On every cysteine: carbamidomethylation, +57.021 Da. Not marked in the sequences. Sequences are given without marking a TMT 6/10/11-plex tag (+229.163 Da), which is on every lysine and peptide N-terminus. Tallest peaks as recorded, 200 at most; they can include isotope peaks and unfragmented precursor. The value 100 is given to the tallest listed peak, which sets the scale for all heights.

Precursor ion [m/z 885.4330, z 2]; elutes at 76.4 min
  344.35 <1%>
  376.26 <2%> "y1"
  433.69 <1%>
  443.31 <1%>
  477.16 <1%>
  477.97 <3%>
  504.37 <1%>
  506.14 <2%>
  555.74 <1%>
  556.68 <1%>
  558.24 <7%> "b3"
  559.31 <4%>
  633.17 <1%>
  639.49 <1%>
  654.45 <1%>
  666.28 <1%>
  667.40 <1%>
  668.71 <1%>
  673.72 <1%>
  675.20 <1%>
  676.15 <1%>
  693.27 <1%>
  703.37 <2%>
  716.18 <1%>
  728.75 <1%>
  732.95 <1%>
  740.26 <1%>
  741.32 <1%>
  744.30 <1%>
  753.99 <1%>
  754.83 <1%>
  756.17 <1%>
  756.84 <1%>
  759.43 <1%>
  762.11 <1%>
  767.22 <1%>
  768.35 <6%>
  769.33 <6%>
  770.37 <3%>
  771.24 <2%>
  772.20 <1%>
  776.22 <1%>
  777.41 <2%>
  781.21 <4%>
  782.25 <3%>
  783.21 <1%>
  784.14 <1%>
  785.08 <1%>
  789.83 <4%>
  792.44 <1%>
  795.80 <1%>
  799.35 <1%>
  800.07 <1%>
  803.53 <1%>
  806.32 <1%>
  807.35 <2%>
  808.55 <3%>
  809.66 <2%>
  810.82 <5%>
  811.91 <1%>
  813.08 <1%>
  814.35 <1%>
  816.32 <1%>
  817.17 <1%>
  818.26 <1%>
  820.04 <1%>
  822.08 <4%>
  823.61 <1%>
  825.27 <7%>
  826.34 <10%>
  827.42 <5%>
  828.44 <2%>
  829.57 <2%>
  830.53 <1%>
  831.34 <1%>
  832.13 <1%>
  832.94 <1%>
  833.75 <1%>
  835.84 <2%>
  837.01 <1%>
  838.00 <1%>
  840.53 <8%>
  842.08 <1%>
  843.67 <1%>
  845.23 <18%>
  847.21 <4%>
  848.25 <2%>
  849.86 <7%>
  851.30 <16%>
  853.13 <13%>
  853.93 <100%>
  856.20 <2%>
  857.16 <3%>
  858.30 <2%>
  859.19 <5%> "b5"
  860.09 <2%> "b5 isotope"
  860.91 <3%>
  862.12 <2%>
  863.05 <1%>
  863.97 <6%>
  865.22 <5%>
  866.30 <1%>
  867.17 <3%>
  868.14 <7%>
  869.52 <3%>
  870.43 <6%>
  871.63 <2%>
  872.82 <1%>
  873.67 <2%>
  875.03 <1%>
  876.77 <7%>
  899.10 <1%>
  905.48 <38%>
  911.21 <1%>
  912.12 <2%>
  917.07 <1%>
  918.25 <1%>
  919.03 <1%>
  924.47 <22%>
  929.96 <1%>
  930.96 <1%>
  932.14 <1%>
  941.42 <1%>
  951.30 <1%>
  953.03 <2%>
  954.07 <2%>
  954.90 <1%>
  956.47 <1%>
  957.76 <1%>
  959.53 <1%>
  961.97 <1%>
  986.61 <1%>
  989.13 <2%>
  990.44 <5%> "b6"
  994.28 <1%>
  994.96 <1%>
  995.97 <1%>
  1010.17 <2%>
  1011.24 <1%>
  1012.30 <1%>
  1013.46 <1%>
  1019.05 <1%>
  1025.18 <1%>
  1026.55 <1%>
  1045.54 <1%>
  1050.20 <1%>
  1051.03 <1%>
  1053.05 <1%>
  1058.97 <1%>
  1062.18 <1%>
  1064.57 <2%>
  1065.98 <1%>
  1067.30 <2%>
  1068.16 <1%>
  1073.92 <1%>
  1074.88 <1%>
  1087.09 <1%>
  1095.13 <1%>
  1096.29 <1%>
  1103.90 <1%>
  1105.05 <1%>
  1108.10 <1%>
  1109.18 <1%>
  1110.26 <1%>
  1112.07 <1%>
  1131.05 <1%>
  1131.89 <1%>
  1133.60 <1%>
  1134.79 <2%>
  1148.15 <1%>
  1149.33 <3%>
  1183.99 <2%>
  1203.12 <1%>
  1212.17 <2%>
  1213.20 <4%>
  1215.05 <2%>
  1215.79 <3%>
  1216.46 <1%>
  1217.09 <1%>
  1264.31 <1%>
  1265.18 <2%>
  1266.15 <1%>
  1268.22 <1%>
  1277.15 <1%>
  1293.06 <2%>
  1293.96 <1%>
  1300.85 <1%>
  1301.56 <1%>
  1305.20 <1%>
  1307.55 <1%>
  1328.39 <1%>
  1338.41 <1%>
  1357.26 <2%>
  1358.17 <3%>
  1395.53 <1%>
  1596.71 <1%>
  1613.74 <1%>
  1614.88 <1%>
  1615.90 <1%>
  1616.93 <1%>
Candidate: NVDWDMM(ox)EQK 80%
Observed mass: 1768.851 Da

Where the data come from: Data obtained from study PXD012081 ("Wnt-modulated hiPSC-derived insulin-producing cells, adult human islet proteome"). The sample was obtained from Homo sapiens. Sample details: run type: fraction series; material: hiPSC-derived pancreatic endocrine cells and adult pancreatic islets (mixed in TMT pool); extract: basic pH reversed-phase peptide fraction. Digestion of the proteins employed trypsin. Mass spectrometer: Orbitrap Fusion. Fragmentation method: CID. Fragment m/z values are accurate only to about 0.5.